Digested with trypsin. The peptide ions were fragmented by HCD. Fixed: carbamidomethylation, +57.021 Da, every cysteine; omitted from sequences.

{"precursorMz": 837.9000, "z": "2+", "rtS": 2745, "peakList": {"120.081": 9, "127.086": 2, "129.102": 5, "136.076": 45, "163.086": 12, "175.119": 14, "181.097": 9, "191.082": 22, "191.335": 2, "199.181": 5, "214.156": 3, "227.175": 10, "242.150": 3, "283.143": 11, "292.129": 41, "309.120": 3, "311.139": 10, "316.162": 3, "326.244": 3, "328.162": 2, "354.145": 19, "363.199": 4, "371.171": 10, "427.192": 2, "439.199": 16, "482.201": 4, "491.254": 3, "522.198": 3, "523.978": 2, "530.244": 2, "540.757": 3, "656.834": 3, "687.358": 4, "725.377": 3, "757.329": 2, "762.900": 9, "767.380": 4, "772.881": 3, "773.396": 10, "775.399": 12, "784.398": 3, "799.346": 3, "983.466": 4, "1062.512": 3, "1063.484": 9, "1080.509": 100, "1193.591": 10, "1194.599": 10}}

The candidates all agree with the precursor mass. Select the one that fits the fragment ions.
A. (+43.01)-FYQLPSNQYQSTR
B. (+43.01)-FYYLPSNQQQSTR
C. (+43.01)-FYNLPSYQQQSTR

Answer: A ((+43.01)-FYQLPSNQYQSTR). The counts of b and y ions that match are 10 for A, 5 for B and 5 for C.

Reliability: very high
Identified fragments:
1080.51 y9
136.08 immonium Y
292.13 internal-YQ
191.08 b1
354.15 b2
175.12 y1
163.09 a1
1194.60 y10 isotope
1193.59 y10
1063.48 y9-NH3
120.08 immonium F
983.47 y8
482.20 b3
363.20 y3
540.76 y9^2
491.25 y4
214.16 internal-QL-CO
242.15 internal-QL
1062.51 y9-H2O
427.19 internal-PSNQ